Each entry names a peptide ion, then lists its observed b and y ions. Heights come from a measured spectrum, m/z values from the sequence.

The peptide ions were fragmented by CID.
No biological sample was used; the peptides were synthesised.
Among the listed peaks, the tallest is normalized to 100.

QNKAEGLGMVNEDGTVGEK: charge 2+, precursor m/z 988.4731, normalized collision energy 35
> 333.177 = 15 [y3]
> 371.204 = 2 [b3]
> 432.245 = 9 [y4]
> 442.241 = 4 [b4]
> 465.229 = 9 [b9++]
> 524.251 = 3 [y10++]
> 533.293 = 6 [y5]
> 571.283 = 7 [b5]
> 590.314 = 100 [y6]
> 618.282 = 1 [y12++]
> 628.305 = 5 [b6]
> 636.306 = 5 [b12++]
> 703.335 = 2 [y14++]
> 705.341 = 22 [y7]
> 741.389 = 5 [b7]
> 798.410 = 4 [b8]
> 803.375 = 7 [y16++]
> 822.388 = 1 [b16++]
> 834.384 = 12 [y8]
> 850.899 = 3 [b17++]
> 867.422 = 37 [y17++]
> 915.420 = 31 [b18++]
> 924.444 = 45 [y18++]
> 929.451 = 8 [b9]
> 948.427 = 54 [y9]
> 1028.519 = 9 [b10]
> 1047.495 = 33 [y10]
> 1142.562 = 4 [b11]
> 1178.536 = 16 [y11]
> 1235.557 = 73 [y12]
> 1271.605 = 9 [b12]
> 1348.641 = 13 [y13]
> 1386.632 = 26 [b13]
> 1405.663 = 52 [y14]
> 1443.653 = 3 [b14]
> 1534.705 = 24 [y15]
> 1544.701 = 5 [b15]
> 1605.742 = 14 [y16]
> 1643.769 = 3 [b16]
> 1700.791 = 2 [b17]
> 1733.837 = 3 [y17]
> 1829.833 = 1 [b18]
> 1847.880 = 1 [y18]

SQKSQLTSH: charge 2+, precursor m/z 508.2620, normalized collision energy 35
> 156.077 = 79 [y1]
> 216.098 = 71 [b2]
> 216.116 = 71 [b4++]
> 229.124 = 3 [y4++]
> 243.109 = 19 [y2]
> 280.145 = 2 [b5++]
> 293.153 = 1 [y5++]
> 344.156 = 33 [y3]
> 344.193 = 33 [b3]
> 400.717 = 52 [y7++]
> 430.727 = 22 [b8++]
> 431.225 = 22 [b4]
> 457.241 = 39 [y4]
> 464.746 = 27 [y8++]
> 559.283 = 16 [b5]
> 585.299 = 12 [y5]
> 672.331 = 100 [y6]
> 672.367 = 100 [b6]
> 773.415 = 16 [b7]
> 800.426 = 81 [y7]
> 860.447 = 65 [b8]
> 928.485 = 2 [y8]

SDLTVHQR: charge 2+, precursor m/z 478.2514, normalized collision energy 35
> 175.119 = 8 [y1]
> 203.066 = 5 [b2]
> 270.156 = 5 [y4++]
> 303.178 = 26 [y2]
> 316.150 = 10 [b3]
> 320.680 = 13 [y5++]
> 327.166 = 1 [b6++]
> 377.222 = 100 [y6++]
> 391.196 = 2 [b7++]
> 417.198 = 18 [b4]
> 434.735 = 10 [y7++]
> 440.236 = 71 [y3]
> 516.266 = 6 [b5]
> 539.305 = 43 [y4]
> 640.353 = 52 [y5]
> 653.325 = 16 [b6]
> 753.437 = 8 [y6]
> 781.384 = 6 [b7]
> 868.464 = 1 [y7]

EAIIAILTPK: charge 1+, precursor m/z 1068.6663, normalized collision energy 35
> 314.171 = 6 [b3]
> 345.213 = 12 [y3]
> 427.255 = 13 [b4]
> 458.297 = 14 [y4]
> 498.292 = 80 [b5]
> 571.381 = 19 [y5]
> 611.376 = 100 [b6]
> 642.419 = 15 [y6]
> 724.460 = 35 [b7]
> 755.503 = 9 [y7]
> 825.508 = 42 [b8]
> 868.587 = 3 [y8]
> 922.561 = 4 [b9]
> 939.624 = 5 [y9]

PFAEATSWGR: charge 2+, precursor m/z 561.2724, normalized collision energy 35
> 175.119 = 1 [y1]
> 232.140 = 4 [y2]
> 245.128 = 27 [b2]
> 303.653 = 1 [y5++]
> 316.166 = 16 [b3]
> 339.172 = 1 [y6++]
> 418.220 = 10 [y3]
> 439.212 = 1 [y8++]
> 445.208 = 21 [b4]
> 505.252 = 18 [y4]
> 512.746 = 3 [y9++]
> 516.245 = 16 [b5]
> 606.299 = 36 [y5]
> 617.293 = 6 [b6]
> 677.337 = 44 [y6]
> 704.325 = 2 [b7]
> 806.379 = 34 [y7]
> 877.416 = 100 [y8]
> 890.404 = 2 [b8]
> 947.426 = 1 [b9]
> 1024.485 = 15 [y9]

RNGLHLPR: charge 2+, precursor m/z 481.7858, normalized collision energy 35
> 175.119 = 18 [y1]
> 221.132 = 3 [b4++]
> 271.151 = 3 [b2]
> 272.172 = 12 [y2]
> 289.662 = 2 [b5++]
> 318.203 = 2 [y5++]
> 328.173 = 1 [b3]
> 346.714 = 100 [y6++]
> 385.256 = 13 [y3]
> 394.730 = 6 [b7++]
> 403.735 = 31 [y7++]
> 441.257 = 66 [b4]
> 522.315 = 4 [y4]
> 578.316 = 10 [b5]
> 635.399 = 6 [y5]
> 691.400 = 34 [b6]
> 692.420 = 23 [y6]
> 788.453 = 6 [b7]
> 806.463 = 18 [y7]

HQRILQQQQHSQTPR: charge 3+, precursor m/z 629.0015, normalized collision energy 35
> 187.113 = 1 [y3++]
> 211.617 = 1 [b3++]
> 251.143 = 3 [y4++]
> 266.125 = 7 [b2]
> 268.159 = 3 [b4++]
> 272.172 = 16 [y2]
> 324.701 = 7 [b5++]
> 363.188 = 12 [y6++]
> 373.219 = 11 [y3]
> 388.730 = 12 [b6++]
> 422.226 = 10 [b3]
> 427.217 = 2 [y7++]
> 452.759 = 25 [b7++]
> 491.247 = 4 [y8++]
> 501.278 = 20 [y4]
> 516.789 = 54 [b8++]
> 535.310 = 10 [b4]
> 580.818 = 77 [b9++]
> 588.310 = 95 [y5]
> 619.305 = 24 [y10++]
> 648.394 = 24 [b5]
> 649.347 = 32 [b10++]
> 675.847 = 12 [y11++]
> 692.863 = 18 [b11++]
> 725.369 = 100 [y6]
> 732.389 = 15 [y12++]
> 756.893 = 18 [b12++]
> 776.453 = 31 [b6]
> 807.416 = 13 [b13++]
> 810.440 = 42 [y13++]
> 853.427 = 42 [y7]
> 855.943 = 7 [b14++]
> 874.469 = 60 [y14++]
> 904.511 = 18 [b7]
> 981.486 = 14 [y8]
> 1032.570 = 17 [b8]
> 1109.545 = 7 [y9]
> 1160.628 = 14 [b9]
> 1237.603 = 2 [y10]
> 1297.687 = 1 [b10]
> 1350.687 = 1 [y11]

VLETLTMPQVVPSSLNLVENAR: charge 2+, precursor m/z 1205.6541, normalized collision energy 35
> 360.199 = 1 [y3]
> 443.250 = 1 [b4]
> 489.242 = 7 [y4]
> 556.334 = 2 [b5]
> 588.310 = 4 [y5]
> 657.382 = 6 [b6]
> 701.394 = 3 [y6]
> 763.420 = 1 [y14++]
> 788.422 = 11 [b7]
> 811.947 = 3 [y15++]
> 815.437 = 7 [y7]
> 928.521 = 5 [y8]
> 984.533 = 1 [y18++]
> 1013.534 = 2 [b9]
> 1015.553 = 3 [y9]
> 1035.057 = 2 [y19++]
> 1099.578 = 1 [y20++]
> 1102.585 = 5 [y10]
> 1112.602 = 11 [b10]
> 1199.638 = 43 [y11]
> 1211.670 = 1 [b11]
> 1298.706 = 35 [y12]
> 1308.723 = 2 [b12]
> 1395.755 = 1 [b13]
> 1397.775 = 7 [y13]
> 1482.787 = 2 [b14]
> 1525.833 = 2 [y14]
> 1595.871 = 1 [b15]
> 1622.886 = 100 [y15]
> 1709.914 = 1 [b16]
> 1753.927 = 9 [y16]
> 1822.998 = 2 [b17]
> 1854.974 = 4 [y17]
> 1922.067 = 3 [b18]
> 1968.058 = 1 [y18]

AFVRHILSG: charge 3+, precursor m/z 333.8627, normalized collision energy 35
> 163.071 = 11 [y2]
> 219.113 = 6 [b2]
> 237.645 = 1 [b4++]
> 276.155 = 1 [y3]
> 306.174 = 2 [b5++]
> 318.181 = 1 [b3]
> 341.703 = 1 [y6++]
> 362.716 = 6 [b6++]
> 389.239 = 1 [y4]
> 391.238 = 41 [y7++]
> 419.258 = 39 [b7++]
> 462.774 = 100 [b8++]
> 464.772 = 20 [y8++]
> 474.282 = 1 [b4]
> 526.298 = 1 [y5]
> 611.341 = 1 [b5]
> 682.399 = 1 [y6]
> 724.425 = 1 [b6]

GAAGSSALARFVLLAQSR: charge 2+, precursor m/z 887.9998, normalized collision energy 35
> 262.151 = 4 [y2]
> 344.156 = 5 [b5]
> 390.210 = 19 [y3]
> 431.188 = 9 [b6]
> 461.247 = 38 [y4]
> 495.262 = 16 [b11++]
> 502.226 = 17 [b7]
> 544.796 = 15 [b12++]
> 545.330 = 4 [y9++]
> 574.331 = 47 [y5]
> 601.338 = 33 [b13++]
> 615.310 = 31 [b8]
> 637.391 = 29 [y11++]
> 672.909 = 37 [y12++]
> 686.347 = 28 [b9]
> 687.415 = 57 [y6]
> 693.399 = 30 [b15++]
> 716.425 = 39 [y13++]
> 757.428 = 71 [b16++]
> 759.941 = 56 [y14++]
> 786.483 = 67 [y7]
> 788.452 = 61 [y15++]
> 800.944 = 31 [b17++]
> 823.970 = 97 [y16++]
> 842.448 = 100 [b10]
> 859.489 = 98 [y17++]
> 933.552 = 76 [y8]
> 989.516 = 30 [b11]
> 1088.585 = 59 [b12]
> 1089.653 = 29 [y9]
> 1160.690 = 12 [y10]
> 1201.669 = 45 [b13]
> 1273.774 = 9 [y11]
> 1314.753 = 40 [b14]
> 1344.811 = 40 [y12]
> 1385.790 = 40 [b15]
> 1431.843 = 7 [y13]
> 1513.849 = 16 [b16]
> 1518.875 = 1 [y14]
> 1575.897 = 3 [y15]
> 1600.881 = 42 [b17]
> 1646.934 = 11 [y16]

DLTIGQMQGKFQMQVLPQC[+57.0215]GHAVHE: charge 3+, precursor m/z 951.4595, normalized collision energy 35
> 285.119 = 3 [y2]
> 325.156 = 1 [y6++]
> 330.166 = 3 [b3]
> 384.188 = 2 [y3]
> 405.172 = 2 [y7++]
> 443.250 = 2 [b4]
> 455.225 = 3 [y4]
> 469.201 = 2 [y8++]
> 500.271 = 3 [b5]
> 517.727 = 18 [y9++]
> 574.269 = 9 [y10++]
> 592.284 = 4 [y5]
> 610.311 = 4 [b11++]
> 628.330 = 5 [b6]
> 649.305 = 4 [y6]
> 674.340 = 6 [b12++]
> 739.860 = 8 [b13++]
> 753.353 = 6 [y13++]
> 759.371 = 6 [b7]
> 803.889 = 14 [b14++]
> 809.336 = 9 [y7]
> 817.382 = 6 [y14++]
> 853.424 = 39 [b15++]
> 887.429 = 19 [b8]
> 890.917 = 5 [y15++]
> 909.966 = 14 [b16++]
> 937.394 = 11 [y8]
> 944.451 = 1 [b9]
> 958.492 = 3 [b17++]
> 983.475 = 9 [y17++]
> 1022.521 = 3 [b18++]
> 1034.447 = 100 [y9]
> 1047.504 = 4 [y18++]
> 1072.546 = 6 [b10]
> 1102.537 = 7 [b19++]
> 1113.024 = 7 [y19++]
> 1147.531 = 29 [y10]
> 1177.054 = 5 [y20++]
> 1199.577 = 7 [b21++]
> 1205.564 = 34 [y21++]
> 1219.614 = 6 [b11]
> 1235.095 = 4 [b22++]
> 1246.600 = 11 [y11]
> 1262.106 = 8 [y22++]
> 1284.630 = 14 [b23++]
> 1312.630 = 4 [y23++]
> 1347.673 = 5 [b12]
> 1353.159 = 3 [b24++]
> 1374.658 = 3 [y12]
> 1478.713 = 5 [b13]
> 1505.699 = 2 [y13]
> 1606.772 = 2 [b14]
> 1633.757 = 1 [y14]
> 1705.840 = 3 [b15]
> 1818.924 = 6 [b16]

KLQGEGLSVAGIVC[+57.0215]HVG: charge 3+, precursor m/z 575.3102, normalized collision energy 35
> 175.108 = 2 [y2]
> 185.626 = 1 [b3++]
> 214.137 = 1 [b4++]
> 242.186 = 4 [b2]
> 286.136 = 5 [y5++]
> 307.169 = 1 [b6++]
> 312.167 = 23 [y3]
> 342.679 = 8 [y6++]
> 370.245 = 4 [b3]
> 371.189 = 12 [y7++]
> 406.708 = 20 [y8++]
> 407.227 = 20 [b8++]
> 427.266 = 3 [b4]
> 456.761 = 18 [b9++]
> 472.197 = 53 [y4]
> 492.280 = 67 [b10++]
> 520.790 = 31 [b11++]
> 556.300 = 13 [y11++]
> 556.309 = 13 [b5]
> 613.330 = 6 [b6]
> 626.867 = 96 [b13++]
> 649.332 = 1 [y13++]
> 677.843 = 3 [y14++]
> 684.350 = 17 [y6]
> 706.882 = 34 [b14++]
> 726.414 = 7 [b7]
> 741.371 = 79 [y7]
> 775.411 = 100 [b15++]
> 798.414 = 3 [y16++]
> 812.408 = 17 [y8]
> 813.446 = 12 [b8]
> 824.946 = 5 [b16++]
> 911.477 = 3 [y9]
> 912.515 = 15 [b9]
> 983.552 = 8 [b10]
> 998.509 = 1 [y10]
> 1040.573 = 9 [b11]
> 1153.658 = 1 [b12]
> 1168.614 = 1 [y12]
> 1252.726 = 1 [b13]